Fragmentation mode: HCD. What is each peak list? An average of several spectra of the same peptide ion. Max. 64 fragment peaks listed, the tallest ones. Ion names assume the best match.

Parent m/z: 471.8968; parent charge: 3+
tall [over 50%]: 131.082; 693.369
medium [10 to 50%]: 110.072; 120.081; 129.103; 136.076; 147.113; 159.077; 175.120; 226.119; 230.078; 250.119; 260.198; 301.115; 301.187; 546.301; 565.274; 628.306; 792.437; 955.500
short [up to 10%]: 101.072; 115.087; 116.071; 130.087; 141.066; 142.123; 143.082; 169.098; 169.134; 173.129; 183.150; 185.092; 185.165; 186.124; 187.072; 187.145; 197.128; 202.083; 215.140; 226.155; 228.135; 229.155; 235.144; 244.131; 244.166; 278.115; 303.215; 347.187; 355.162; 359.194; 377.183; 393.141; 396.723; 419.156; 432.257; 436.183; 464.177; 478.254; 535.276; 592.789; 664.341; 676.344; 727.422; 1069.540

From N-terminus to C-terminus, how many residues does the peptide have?
Residues: 12.

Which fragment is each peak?
y1 147.11, y2 303.22, y3 432.26, y4 546.30, y5 693.37, y5^2 347.19, y6 792.44, y6^2 396.72, y7 955.50, y7^2 478.25, y8 1069.54, y8^2 535.28, y9^2 592.79, y10^2 628.31, b2 159.08, y1-18 129.10, y1-17 130.09, y5-17 676.34, b2-18 141.07, a2 131.08, int(AA-28) 115.09, int(AA) 143.08, int(AD) 187.07, int(DN-28) 202.08, int(DN) 230.08, int(NY-28) 250.12, int(NY) 278.12, int(ADN) 301.12, int(NYV) 377.18, int(DNY) 393.14, int(ADNY) 464.18, immonium F 120.08, immonium Y 136.08

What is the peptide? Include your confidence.
#1 SAADNYVFNERK [very strong, 99%]

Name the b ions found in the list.
b2.

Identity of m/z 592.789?
That peak, m/z 592.789, is y9^2: the last 9 residues (DNYVFNERK), charge 2+.

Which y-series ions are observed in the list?
y1, y2, y3, y4, y5, y6, y7, y8, y9 and y10.